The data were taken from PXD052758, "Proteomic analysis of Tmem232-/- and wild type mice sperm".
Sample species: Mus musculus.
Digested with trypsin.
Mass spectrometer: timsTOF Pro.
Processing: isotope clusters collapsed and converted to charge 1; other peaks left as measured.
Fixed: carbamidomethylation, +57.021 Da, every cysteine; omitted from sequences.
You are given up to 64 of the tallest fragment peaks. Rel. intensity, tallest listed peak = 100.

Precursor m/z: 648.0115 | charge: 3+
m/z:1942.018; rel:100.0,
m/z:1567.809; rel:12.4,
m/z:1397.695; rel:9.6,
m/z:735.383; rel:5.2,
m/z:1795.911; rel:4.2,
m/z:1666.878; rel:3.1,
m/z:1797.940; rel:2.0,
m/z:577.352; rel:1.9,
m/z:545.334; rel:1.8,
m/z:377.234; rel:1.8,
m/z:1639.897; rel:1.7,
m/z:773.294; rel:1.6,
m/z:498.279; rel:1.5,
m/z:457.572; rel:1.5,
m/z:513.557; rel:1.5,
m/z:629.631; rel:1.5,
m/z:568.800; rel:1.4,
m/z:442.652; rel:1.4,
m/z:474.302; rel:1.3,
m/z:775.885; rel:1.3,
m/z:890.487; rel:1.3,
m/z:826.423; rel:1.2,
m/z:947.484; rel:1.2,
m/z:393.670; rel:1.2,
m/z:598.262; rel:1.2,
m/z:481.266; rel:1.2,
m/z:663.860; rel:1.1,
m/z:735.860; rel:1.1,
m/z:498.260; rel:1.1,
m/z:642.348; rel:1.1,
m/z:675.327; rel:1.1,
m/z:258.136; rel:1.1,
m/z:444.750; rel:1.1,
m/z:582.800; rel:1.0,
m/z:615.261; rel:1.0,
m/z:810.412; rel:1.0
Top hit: RRPLAWGSAWTDAVVEK
Match probability: 0.90
Mods: none
Formula: C88H136N26O24
Precursor error: -4.8 ppm
Explained intensity: 80%
Bond coverage: 6 of 16
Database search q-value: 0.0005
Protein: EF-hand domain-containing family member B (Efhb, Q8CDU5)
Location: 164-180
Observed mass: 1941.013 Da
Residues the ladder does not order: R1-A9, W10-D12
Ion assignments: 474.302 -> y4, 498.279 -> b9++, 545.334 -> y5, 577.352 -> b5-NH3, 582.800 -> b10-NH3++, 642.348 -> precursor-NH3+++, 775.885 -> b14-NH3++, 947.484 -> y8, 1397.695 -> b12, 1567.809 -> b14, 1666.878 -> b15, 1795.911 -> b16, 1942.018 -> precursor